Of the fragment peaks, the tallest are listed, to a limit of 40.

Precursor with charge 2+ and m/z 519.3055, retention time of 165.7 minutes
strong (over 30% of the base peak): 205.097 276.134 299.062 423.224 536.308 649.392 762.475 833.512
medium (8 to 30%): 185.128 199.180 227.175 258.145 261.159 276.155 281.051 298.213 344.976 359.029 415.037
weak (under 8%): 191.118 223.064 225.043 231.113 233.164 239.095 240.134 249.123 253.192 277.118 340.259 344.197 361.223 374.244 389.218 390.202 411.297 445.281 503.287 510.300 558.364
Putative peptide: GFALLLFEK (firm)
Modifications: none | Chemical formula: C52H80N10O12 | Calculated monoisotopic mass: 1036.5957 Da | Mass error: +0.7 ppm | Explained intensity: 72% | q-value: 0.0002 | Order not shown by the fragments: G1-F2, E8-K9
Labelled peaks:
276.155,y(2)
423.224,y(3)
536.308,y(4)
649.392,y(5)
762.475,y(6)
833.512,y(7)
205.097,b(2)
276.134,b(3)
389.218,b(4)
258.145,y(2)-H2O
361.223,a(4)
510.300,parent-H2O 2+
185.128,AL internal
199.180,LL-CO internal
227.175,LL internal
233.164,LF-CO internal
249.123,FE-CO internal
261.159,LF internal
277.118,FE internal
298.213,ALL internal
340.259,LLL internal
374.244,LLF internal
390.202,LFE internal
411.297,ALLL internal
445.281,FALL internal
503.287,LLFE internal

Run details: Material from Chlorobaculum tepidum TLS was analysed. The sample: material: whole cell lysate; time: 20 hours post incubation. The digesting enzyme was trypsin. Peptide fragmentation: HCD.